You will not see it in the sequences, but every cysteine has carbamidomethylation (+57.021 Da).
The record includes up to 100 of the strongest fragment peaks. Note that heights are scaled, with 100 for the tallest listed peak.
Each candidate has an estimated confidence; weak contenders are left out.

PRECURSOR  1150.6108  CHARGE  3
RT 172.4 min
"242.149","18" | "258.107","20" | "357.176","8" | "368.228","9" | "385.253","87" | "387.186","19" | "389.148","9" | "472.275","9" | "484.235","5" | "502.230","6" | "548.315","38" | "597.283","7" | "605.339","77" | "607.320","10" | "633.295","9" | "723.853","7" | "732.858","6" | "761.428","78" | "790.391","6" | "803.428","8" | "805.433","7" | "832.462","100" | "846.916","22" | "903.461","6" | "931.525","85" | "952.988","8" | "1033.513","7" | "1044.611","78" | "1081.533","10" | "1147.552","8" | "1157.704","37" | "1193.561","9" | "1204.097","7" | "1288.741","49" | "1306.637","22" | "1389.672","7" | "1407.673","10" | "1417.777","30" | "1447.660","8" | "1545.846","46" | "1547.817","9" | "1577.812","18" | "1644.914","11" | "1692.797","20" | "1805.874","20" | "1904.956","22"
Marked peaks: 385.253 y3; 548.315 y4; 605.339 y5; 761.428 y6; 832.462 y7; 931.525 y8; 1044.611 y9; 1157.704 y10; 1288.741 y11; 1417.777 y12; 1545.846 y13; 1644.914 y14; 242.149 b2; 607.320 b5; 803.428 b7; 1033.513 b9; 1193.561 b10; 597.283 b10++; 1306.637 b11; 1407.673 b12; 732.858 b13++; 1577.812 b14; 1692.797 b15; 846.916 b15++; 1805.874 b16; 903.461 b16++; 1904.956 b17; 952.988 b17++; 1081.533 b19++; 368.228 y3-NH3; 1389.672 b12-H2O; 1447.660 b13-NH3; 723.853 b13-H2O++; 258.107 internal-QE; 357.176 internal-QVE; 387.186 internal-TGLD; 389.148 internal-QEM; 502.230 internal-QEMI
Possible peptides:
1. LQVEHPVTECITGLDLVQEMILVAK[+27.9949]GYPLR [0.90]
PTMs: formylation on K25
Elemental formula: C154H253N39O46S2
Mass error: +0.2 ppm
Share of listed intensity explained: 94%
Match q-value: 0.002
Protein: Propionyl-CoA carboxylase alpha chain, mitochondrial (Pcca, Q91ZA3)
Location: 350-379
Organism: Mus musculus
Precursor neutral mass: 3448.811 Da
Order not fixed by the main ion series: L1-Q2, V3-H5, P6-V7, T8-E9, P28-R30

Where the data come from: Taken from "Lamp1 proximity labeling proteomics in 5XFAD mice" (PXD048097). Sample: Mus musculus. Experimental condition: treatment: proximity labeling with Lamp1 bait. Proteins were cut into peptides with trypsin. Instrument: Q Exactive; fragmentation: HCD.